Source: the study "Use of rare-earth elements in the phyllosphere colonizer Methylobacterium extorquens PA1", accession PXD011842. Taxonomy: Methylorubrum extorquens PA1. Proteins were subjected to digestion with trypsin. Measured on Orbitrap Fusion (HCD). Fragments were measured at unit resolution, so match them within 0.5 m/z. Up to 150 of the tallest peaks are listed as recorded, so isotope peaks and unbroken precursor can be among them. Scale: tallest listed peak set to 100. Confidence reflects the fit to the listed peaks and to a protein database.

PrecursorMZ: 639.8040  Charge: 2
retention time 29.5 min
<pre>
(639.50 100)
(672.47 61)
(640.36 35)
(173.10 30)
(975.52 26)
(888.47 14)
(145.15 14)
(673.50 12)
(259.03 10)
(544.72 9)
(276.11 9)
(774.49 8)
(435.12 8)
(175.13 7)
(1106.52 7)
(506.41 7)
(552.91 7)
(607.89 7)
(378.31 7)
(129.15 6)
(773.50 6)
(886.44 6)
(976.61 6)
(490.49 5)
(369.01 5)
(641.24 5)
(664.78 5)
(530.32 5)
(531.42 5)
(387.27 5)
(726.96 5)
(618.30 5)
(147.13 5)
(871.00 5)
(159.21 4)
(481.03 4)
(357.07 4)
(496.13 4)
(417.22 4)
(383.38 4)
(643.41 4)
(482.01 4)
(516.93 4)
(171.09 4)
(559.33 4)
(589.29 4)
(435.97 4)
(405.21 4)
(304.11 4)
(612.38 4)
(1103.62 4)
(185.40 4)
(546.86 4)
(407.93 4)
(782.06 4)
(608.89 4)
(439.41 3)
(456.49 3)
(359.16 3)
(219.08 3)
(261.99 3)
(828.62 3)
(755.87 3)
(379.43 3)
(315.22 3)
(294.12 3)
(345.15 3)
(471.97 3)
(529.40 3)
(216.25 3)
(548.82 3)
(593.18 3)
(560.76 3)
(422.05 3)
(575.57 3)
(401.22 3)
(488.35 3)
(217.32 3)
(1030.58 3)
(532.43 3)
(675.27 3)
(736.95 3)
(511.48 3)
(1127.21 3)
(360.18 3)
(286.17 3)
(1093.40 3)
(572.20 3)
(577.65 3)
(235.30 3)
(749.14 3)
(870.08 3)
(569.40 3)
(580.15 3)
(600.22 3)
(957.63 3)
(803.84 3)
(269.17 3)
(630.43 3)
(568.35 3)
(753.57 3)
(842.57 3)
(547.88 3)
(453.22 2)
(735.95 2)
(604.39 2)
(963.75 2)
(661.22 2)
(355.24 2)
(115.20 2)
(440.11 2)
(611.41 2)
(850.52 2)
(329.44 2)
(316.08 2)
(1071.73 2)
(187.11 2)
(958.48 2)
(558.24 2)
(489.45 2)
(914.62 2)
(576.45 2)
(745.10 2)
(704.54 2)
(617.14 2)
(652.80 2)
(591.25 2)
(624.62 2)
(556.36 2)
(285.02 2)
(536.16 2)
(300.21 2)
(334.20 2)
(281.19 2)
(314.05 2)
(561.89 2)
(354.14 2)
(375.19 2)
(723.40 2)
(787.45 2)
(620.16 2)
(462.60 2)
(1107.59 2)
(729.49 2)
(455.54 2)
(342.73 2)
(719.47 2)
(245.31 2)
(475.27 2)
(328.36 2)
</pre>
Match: TAMSDTPAVETR
P(correct): 99%
Modifications: none; Formula: C51H87N15O21S; Intensity explained: 28%; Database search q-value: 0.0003; Neutral mass: 1277.593 Da; Residues whose order the peaks leave open: T1-A2, P7-V9, E10-T11
Identified fragments: y1 +R (175.13) | y3 +ET (405.21) | y6 +PAV (672.47) | y7 +T (773.50) | y8 +D (888.47) | y9 +S (975.52) | y10 +M (1106.52) | b2 +TA (173.10) | b3 +M (304.11) | b5 +SD (506.41) | y7-H2O++ (378.31) | b3-H2O (286.17) | a2 (145.15) | y2 or a3 (276.11) | y6 iso1 (673.50) | y9 iso1 (976.61) | y10 iso1 (1107.59)